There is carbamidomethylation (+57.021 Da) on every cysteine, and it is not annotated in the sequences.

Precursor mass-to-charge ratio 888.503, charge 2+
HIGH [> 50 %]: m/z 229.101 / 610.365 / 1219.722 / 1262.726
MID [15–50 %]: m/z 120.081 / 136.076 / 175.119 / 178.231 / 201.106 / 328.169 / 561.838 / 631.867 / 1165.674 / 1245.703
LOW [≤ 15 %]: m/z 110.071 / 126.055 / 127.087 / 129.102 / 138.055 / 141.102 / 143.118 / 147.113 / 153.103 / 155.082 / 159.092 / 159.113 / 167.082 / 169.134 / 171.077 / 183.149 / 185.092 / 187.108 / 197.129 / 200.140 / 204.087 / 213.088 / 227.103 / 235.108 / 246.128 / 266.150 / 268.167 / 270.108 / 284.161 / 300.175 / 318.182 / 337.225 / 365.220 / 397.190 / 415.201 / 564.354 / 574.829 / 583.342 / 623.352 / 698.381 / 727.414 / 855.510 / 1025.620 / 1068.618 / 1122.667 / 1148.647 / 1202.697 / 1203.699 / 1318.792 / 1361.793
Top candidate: SVPMVPPGIK(+43.01)YLYLR - 0.55 / something else - 0.45
Peak annotations:
1262.726 → y(10)
328.169 → int VPM
631.867 → y(10) 2+
1245.703 → y(10)-NH3
136.076 → immonium Y
175.119 → y(1)
1165.674 → y(9)
397.190 → b(4)-H2O
623.352 → y(10)-NH3 2+
727.414 → y(5)
415.201 → b(4)
284.161 → b(3)
159.113 → a(2)
583.342 → y(9) 2+
1068.618 → y(8)
1148.647 → y(9)-NH3
1361.793 → y(11)
187.108 → b(2)
268.167 → int PGI
574.829 → y(9)-NH3 2+
266.150 → b(3)-H2O
564.354 → y(4)
365.220 → int PPGI

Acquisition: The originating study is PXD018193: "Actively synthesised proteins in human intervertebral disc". Taxonomy: Homo sapiens. The sample: material: nucleus pulposus; clinical group: adolescent idiopathic scoliosis (young, non-degenerated); treatment: ex vivo explant culture with heavy arginine and lysine in hypoxia (1% oxygen); time: 7 days; medium: arginine- and lysine-free alpha-MEM with 10% dialysed FBS, Arg6 and Lys4. Peptides were produced with trypsin as the protease. Precursors were fragmented using HCD; instrument: Orbitrap Fusion Lumos.